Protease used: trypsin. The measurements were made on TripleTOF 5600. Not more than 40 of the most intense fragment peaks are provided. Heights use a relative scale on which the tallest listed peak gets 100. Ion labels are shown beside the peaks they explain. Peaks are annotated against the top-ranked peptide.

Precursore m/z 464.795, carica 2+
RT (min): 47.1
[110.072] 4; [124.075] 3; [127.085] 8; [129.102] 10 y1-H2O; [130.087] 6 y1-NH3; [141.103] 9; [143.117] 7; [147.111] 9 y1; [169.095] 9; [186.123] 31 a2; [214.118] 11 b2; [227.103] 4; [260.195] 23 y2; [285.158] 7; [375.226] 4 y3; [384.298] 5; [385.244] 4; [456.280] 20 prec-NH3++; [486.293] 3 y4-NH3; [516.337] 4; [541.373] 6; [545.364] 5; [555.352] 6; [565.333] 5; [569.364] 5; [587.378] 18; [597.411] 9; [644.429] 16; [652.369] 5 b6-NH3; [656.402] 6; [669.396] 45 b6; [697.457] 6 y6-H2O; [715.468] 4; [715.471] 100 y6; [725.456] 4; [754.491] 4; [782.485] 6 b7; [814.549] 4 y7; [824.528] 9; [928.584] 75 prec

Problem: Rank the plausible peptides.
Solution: NVLVKDLK 98%

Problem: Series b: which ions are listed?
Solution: b2, b6 and b7.

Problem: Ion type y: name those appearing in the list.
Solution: y1, y2, y3, y6 and y7.